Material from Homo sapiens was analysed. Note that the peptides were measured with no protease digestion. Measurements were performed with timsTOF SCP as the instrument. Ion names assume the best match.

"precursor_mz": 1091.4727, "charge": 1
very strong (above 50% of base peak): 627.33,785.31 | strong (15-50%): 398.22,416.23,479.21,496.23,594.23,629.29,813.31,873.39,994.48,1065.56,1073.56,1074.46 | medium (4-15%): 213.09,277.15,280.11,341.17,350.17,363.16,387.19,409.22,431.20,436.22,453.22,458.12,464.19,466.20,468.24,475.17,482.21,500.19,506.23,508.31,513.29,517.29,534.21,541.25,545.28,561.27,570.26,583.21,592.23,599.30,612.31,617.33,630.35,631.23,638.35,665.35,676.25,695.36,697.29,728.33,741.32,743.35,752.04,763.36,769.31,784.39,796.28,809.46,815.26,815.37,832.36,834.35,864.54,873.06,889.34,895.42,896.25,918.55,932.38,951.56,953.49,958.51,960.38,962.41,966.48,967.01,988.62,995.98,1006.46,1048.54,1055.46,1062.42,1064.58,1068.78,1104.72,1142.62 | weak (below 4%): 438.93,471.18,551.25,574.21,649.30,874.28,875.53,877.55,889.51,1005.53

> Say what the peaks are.
  627.33 y5
  785.31 a7
  813.31 b7
  416.23 y3
  398.22 y3-H2O
  1074.46 precursor-NH3
  873.39 y7
  676.25 b6
  932.38 a8
  960.38 b8
  796.28 b7-NH3

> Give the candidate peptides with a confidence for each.
SMMDPNHFL [0.99]

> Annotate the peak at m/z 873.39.
The ion y7 accounts for m/z 873.39: the last 7 residues (MDPNHFL), charge 1+.

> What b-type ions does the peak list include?
b6, b7 and b8.